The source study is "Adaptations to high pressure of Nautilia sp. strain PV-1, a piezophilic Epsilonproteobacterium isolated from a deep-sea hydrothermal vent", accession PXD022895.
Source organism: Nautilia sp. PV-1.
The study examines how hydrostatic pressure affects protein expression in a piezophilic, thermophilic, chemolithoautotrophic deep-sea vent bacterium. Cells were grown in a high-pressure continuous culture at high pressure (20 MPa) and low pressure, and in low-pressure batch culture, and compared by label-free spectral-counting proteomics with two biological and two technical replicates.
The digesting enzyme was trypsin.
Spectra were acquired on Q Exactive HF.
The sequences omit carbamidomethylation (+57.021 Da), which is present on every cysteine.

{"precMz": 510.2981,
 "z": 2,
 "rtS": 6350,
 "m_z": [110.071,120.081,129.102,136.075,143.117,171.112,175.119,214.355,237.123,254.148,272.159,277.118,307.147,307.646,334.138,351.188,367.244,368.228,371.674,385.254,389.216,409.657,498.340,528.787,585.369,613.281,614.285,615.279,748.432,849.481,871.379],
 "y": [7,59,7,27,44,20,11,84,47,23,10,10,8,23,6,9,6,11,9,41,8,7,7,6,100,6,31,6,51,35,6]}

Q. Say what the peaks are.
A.
  585.369 y5
  748.432 y6
  143.117 a2
  385.254 y3
  849.481 y7
  136.075 immonium Y
  254.148 b3-H2O
  171.112 b2
  175.119 y1
  368.228 y3-NH3
  272.159 b3
  498.340 y4
  367.244 y3-H2O

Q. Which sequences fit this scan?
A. GLTYSIPIR (confidence 99%)

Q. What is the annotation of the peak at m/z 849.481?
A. m/z 849.481 = y7; the last 7 residues (TYSIPIR), charge 1+.